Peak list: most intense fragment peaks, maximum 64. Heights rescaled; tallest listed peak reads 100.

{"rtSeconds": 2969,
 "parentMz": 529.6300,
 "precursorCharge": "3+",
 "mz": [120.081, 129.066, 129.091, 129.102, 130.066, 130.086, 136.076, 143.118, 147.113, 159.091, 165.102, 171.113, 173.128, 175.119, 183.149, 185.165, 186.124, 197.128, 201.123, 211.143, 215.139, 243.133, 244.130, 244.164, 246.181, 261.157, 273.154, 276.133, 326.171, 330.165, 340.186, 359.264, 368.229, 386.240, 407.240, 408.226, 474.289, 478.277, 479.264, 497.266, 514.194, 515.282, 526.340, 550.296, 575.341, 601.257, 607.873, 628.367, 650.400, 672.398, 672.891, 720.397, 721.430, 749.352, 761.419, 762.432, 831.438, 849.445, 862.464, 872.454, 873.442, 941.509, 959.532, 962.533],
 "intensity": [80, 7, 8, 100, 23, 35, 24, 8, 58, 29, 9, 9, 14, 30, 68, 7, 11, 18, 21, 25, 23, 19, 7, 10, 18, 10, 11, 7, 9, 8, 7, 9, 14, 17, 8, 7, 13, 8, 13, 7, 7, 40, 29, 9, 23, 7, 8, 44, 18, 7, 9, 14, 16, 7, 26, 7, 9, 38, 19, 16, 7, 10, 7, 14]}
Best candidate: SGKIELPTWTDIVK 99%
Formula: C73H119N17O22 | Share of listed intensity explained: 42% | Bonds covered: 11 of 13 | Residues whose order the peaks leave open: S1-K3
Assignments: 147.113 -> y1+ +K, 246.181 -> y2+ +V, 359.264 -> y3+ +I, 474.289 -> y4+ +D, 575.341 -> y5+ +T, 761.419 -> y6+ +W, 862.464 -> y7+ +T, 959.532 -> y8+ +P, 273.154 -> b3+ +SGK, 386.240 -> b4+ +I, 515.282 -> b5+ +E, 628.367 -> b6+ +L, 129.102 -> y1-H2O+, 130.086 -> y1-NH3+, 941.509 -> y8-H2O+, 368.229 -> b4-H2O+, 497.266 -> b5-H2O+, 330.165 -> internal TDI, 340.186 -> internal ELP, 601.257 -> internal PTWTD, 159.091 -> imm. W

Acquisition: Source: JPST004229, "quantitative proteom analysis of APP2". Organism(s): Arabidopsis thaliana. The study examines how Rubisco large subunit (RbcL) in Arabidopsis is processed at its N-terminus by chloroplast aminopeptidases (MetAP1C, AMPP2) and the acetyltransferase GNAT7. It asks how disrupting this pathway affects Rubisco assembly, stimulation and stability. This dataset is a quantitative proteome analysis related to AMPP2. Proteolysis was carried out with trypsin. The measurements used Orbitrap Exploris 480 as the mass spectrometer and HCD for fragmentation.